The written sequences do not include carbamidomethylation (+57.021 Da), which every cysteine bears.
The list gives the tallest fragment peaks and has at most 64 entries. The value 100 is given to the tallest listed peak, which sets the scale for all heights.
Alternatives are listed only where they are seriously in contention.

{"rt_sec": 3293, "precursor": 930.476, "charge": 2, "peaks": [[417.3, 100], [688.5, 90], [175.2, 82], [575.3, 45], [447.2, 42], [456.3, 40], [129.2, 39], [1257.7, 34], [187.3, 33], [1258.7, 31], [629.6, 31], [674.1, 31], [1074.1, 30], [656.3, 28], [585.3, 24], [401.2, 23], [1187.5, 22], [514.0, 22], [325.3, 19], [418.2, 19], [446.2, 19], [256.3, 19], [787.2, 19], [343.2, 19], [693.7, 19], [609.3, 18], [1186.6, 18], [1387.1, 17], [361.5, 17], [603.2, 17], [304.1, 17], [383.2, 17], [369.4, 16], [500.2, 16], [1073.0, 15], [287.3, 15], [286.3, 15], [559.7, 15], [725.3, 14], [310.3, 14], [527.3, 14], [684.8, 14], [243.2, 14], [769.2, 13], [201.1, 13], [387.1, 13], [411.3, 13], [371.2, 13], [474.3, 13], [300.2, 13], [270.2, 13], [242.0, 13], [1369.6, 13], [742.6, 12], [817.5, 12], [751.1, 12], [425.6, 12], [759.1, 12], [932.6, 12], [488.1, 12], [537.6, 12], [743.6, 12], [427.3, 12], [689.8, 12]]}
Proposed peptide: GESSLEALKQELQGSQR 99%
PTMs: none
Theoretical neutral mass: 1858.9385 Da
Explained intensity: 46%
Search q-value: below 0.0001
Source protein: Rootletin (Crocc, Q8CJ40)
Protein positions: 1335-1351
Neutral mass: 1858.937 Da
Peaks accounted for: 175.2: y1, 187.3: b2, 343.2: b4-H2O, 446.2: a5, 447.2: y4, 456.3: b5-H2O, 474.3: b5, 537.6: y9++, 575.3: y5, 585.3: b6-H2O, 603.2: b6, 629.6: y11++, 656.3: b7-H2O, 674.1: b7, 688.5: y6, 769.2: b8-H2O, 787.2: b8, 817.5: y7, 1186.6: y10, 1257.7: y11, 1258.7: y11 isotope

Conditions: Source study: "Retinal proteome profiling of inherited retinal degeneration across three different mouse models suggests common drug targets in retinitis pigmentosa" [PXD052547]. The origin of the sample is Mus musculus. Experimental condition: material: retina; genotype: RhoP23H/WT heterozygous; health: retinitis pigmentosa model (autosomal dominant). Proteins were proteolysed with trypsin. Instrument = Orbitrap Fusion Lumos; fragmentation = HCD. Expect fragment mass errors of up to 0.5 m/z.